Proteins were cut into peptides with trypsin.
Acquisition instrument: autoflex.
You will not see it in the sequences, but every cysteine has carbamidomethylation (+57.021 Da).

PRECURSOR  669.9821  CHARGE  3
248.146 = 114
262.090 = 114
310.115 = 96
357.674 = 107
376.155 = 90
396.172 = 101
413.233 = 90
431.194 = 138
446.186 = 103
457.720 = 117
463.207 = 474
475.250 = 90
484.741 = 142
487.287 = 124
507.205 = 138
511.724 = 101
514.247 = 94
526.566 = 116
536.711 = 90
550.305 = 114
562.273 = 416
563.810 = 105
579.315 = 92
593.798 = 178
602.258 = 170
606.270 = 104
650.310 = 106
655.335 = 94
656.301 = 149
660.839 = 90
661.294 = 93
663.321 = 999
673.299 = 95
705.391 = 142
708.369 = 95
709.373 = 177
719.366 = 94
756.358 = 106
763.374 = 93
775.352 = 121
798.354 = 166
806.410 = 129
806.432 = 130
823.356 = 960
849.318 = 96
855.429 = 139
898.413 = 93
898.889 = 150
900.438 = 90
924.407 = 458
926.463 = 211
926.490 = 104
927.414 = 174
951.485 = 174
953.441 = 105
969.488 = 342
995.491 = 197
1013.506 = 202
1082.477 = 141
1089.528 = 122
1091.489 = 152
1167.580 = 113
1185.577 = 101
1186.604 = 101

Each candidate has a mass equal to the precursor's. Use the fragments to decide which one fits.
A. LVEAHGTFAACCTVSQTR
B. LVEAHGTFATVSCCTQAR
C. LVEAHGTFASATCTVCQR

Option C.

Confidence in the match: high
Peak assignments:
b4 413.233
y3-NH3 446.186
y3 463.207
b5 550.305
y4 562.273
y5 663.321
b7 708.369
y14^2+ 798.354
y6 823.356
b8 855.429
y16^2+ 898.413
y7 924.407
b9 926.463
b10-H2O 995.491
b10 1013.506
y9 1082.477
b12-H2O 1167.580
b12 1185.577